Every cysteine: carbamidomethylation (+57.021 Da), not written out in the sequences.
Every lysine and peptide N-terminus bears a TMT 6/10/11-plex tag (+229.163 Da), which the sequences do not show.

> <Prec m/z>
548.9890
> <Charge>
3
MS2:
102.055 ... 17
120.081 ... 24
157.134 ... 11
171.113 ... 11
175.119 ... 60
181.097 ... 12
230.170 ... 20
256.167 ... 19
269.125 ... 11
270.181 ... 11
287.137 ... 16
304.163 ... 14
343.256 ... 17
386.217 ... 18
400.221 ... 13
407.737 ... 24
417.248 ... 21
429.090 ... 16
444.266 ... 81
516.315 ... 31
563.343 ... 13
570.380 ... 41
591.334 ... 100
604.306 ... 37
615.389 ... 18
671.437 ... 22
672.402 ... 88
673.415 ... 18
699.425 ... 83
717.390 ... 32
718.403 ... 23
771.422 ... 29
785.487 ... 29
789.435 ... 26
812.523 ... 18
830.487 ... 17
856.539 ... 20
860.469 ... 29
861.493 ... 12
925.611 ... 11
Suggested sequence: VDFPTAIGVVLER
Probability correct: 0.99
Modified residues: only the fixed ones
Formula: C73[13C]4H126N17[15N]O21
Theoretical neutral mass: 1643.9449 Da
Mass error: +0.1 ppm
Cleavages seen: 10 of 12
Measured neutral mass: 1643.945 Da
Identified fragments:
102.055	imm E
120.081	imm F
171.113	internal IG
175.119	y1
230.170	tag ion
256.167	internal GVV
270.181	internal IGV
287.137	y2-NH3
304.163	y2
400.221	y3-NH3
417.248	y3
444.266	b2
516.315	y4
563.343	a3
591.334	b3
615.389	y5
672.402	y6
771.422	b5-H2O
785.487	y7
789.435	b5
856.539	y8
860.469	b6

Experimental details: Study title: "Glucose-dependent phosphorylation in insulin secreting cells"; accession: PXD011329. The sample derives from Rattus norvegicus. Sample details: strain: INS-1E; material: cell lysate; medium: Krebs-Ringer bicarbonate HEPES buffer; multiplexed conditions: high glucose 16.7 mM and low glucose 2.5 mM at 5, 30 and 60 min. The proteins underwent trypsin digestion. The spectra were recorded on LTQ Orbitrap Elite.